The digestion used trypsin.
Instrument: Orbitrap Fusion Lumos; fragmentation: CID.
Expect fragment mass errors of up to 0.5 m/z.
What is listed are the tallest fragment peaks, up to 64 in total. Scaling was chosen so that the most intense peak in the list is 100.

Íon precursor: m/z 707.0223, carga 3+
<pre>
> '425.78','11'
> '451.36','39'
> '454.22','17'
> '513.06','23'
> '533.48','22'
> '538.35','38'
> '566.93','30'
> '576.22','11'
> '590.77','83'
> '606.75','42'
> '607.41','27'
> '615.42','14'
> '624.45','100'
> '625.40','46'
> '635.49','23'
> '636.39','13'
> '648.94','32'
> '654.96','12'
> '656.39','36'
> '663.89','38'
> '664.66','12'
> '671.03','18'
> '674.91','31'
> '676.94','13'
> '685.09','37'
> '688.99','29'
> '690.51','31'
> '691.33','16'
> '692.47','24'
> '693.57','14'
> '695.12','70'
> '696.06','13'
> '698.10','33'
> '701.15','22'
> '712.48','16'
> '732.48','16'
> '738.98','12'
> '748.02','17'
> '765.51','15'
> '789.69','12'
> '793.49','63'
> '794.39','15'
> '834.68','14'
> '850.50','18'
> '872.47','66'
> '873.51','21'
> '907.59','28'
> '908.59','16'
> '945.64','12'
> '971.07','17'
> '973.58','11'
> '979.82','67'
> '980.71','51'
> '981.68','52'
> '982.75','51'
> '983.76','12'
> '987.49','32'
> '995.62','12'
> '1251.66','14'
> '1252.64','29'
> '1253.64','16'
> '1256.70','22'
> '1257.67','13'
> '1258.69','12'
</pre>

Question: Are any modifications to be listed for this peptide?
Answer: Yes, the following: a TMTpro tag on the N-terminus, carbamidomethylation on C10 and a TMTpro tag on K14.

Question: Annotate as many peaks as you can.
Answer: 425.78 b5++, 451.36 y1, 454.22 b6++, 538.35 y2, 566.93 b8++, 606.75 y8++, 615.42 b9-H2O++, 624.45 b9++, 625.40 y3, 635.49 y9++, 654.96 y10-H2O++, 656.39 b3, 663.89 y10++, 701.15 precursor-H2O+++, 712.48 y4, 732.48 y11++, 738.98 b11-H2O++, 748.02 b11++, 765.51 a4, 793.49 b4, 794.39 b4 iso1, 850.50 b5, 872.47 y5, 873.51 y5 iso1, 907.59 b6, 908.59 b6 iso1, 987.49 y6, 1251.66 y9-H2O, 1252.64 y9-NH3, 1253.64 y9-NH3 iso1

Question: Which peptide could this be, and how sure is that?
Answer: [TMTpro]-GFFHGGPQDC[Carbamidomethyl]SSSK[TMTpro]
Reliability: very high

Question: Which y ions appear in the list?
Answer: y1, y2, y3, y4, y5, y6, y8, y9, y10 and y11.

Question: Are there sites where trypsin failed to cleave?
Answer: No missed sites.

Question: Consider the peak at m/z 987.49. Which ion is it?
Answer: m/z 987.49 is assigned as y6, that is, the last 6 residues (DCSSSK), charge 1+.

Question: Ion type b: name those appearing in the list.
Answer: b3, b4, b5, b6, b8, b9 and b11.